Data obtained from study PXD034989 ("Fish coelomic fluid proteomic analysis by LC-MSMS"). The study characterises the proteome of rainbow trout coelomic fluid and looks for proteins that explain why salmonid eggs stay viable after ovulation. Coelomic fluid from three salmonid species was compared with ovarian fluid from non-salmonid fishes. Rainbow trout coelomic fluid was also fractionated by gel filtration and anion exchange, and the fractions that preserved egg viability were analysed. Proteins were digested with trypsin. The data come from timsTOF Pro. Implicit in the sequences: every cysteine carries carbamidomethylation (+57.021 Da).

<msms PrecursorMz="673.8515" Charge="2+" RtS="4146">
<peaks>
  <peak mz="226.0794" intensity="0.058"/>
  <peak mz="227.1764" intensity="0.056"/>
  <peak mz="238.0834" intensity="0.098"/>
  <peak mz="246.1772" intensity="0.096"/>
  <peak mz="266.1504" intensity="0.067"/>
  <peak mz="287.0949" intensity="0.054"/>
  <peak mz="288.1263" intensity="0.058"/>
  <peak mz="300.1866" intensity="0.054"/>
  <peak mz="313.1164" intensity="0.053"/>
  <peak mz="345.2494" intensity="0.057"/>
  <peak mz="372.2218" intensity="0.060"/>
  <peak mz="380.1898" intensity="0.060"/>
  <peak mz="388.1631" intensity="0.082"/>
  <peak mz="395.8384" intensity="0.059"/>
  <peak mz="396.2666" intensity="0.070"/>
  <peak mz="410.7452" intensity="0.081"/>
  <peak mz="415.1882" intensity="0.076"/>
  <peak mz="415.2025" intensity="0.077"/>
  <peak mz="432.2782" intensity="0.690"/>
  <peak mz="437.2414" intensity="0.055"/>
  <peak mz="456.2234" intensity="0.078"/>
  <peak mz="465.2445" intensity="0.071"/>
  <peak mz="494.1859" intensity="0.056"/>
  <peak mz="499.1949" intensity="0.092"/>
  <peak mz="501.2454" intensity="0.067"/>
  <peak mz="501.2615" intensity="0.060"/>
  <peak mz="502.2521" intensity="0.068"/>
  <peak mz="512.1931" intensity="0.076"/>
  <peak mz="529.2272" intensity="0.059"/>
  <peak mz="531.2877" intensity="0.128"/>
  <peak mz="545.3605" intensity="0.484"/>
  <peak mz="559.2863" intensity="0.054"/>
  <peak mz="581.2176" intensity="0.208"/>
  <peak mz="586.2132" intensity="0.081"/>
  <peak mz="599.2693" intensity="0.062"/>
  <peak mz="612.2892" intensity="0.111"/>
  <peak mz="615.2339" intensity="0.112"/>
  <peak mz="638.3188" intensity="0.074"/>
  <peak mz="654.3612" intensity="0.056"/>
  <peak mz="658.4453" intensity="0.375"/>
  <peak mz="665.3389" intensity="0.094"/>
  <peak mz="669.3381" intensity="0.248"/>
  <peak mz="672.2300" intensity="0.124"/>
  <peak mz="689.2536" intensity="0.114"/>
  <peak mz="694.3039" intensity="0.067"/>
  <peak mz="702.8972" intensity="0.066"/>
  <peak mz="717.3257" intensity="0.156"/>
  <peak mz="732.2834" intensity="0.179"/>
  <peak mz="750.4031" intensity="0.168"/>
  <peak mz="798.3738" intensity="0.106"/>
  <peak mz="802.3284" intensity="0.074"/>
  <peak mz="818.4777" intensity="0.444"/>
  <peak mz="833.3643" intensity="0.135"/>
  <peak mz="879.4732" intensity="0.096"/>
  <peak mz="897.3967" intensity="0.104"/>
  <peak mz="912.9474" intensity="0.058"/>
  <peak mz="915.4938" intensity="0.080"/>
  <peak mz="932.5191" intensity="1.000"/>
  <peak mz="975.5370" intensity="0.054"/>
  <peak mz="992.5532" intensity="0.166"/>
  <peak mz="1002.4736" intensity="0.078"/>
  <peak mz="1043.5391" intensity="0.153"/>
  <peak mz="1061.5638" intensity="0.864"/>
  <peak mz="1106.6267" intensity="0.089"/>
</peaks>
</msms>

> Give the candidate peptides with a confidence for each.
GDIENCLISVVK (0.99)

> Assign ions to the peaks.
y_8 932.5191, y_9 1061.5638, y_4 432.2782, y_5 545.3605, y_7 818.4777, y_6 658.4453, y_9-H2O 1043.5391, y_9^2 531.2877, b_6-NH3 672.2300, b_6 689.2536, b_8-H2O 897.3967, y_2 246.1772, p-NH3^2 665.3389, internal NCL 388.1631, y_8-NH3 915.4938, b_9 1002.4736, b_4 415.1882, b_5-NH3 512.1931, b_7 802.3284, internal NCLI 501.2454, b_5 529.2272, y_3 345.2494, internal LI 227.1764

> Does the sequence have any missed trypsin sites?
Count: 0.

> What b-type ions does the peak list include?
b4, b5, b6, b7 and b9.

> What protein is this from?
Annexin (anxa1a, A0A6P6K928, Carassius auratus), residues 252 to 263 (not unique: other genes encoding it, 8).